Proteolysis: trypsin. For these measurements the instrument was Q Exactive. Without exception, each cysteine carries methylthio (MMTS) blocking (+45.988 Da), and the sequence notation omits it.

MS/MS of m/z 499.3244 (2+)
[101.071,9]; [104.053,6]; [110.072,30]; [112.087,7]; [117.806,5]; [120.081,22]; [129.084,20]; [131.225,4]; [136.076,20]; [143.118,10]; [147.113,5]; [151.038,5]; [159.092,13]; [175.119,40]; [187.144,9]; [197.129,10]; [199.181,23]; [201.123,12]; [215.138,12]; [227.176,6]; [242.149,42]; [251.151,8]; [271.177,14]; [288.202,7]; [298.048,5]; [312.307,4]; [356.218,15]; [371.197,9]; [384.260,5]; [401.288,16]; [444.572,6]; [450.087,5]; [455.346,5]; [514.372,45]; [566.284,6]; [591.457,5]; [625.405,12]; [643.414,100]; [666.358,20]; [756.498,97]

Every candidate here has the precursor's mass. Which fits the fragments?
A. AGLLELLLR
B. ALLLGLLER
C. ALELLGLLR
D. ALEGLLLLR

Answer: A (AGLLELLLR). Totals of matched b and y ions: 7 for A, 1 for B, 3 for C and 5 for D.

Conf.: almost certain
Explained peaks: a2 (101.07), imm. R-NH3 (112.09), y1 (175.12), LL-CO internal (199.18), LL internal (227.18), b3 (242.15), y2-NH3 (271.18), y2 (288.20), LLE internal (356.22), y3-NH3 (384.26), y3 (401.29), y4 (514.37), y5-H2O (625.41), y5 (643.41), y6 (756.50)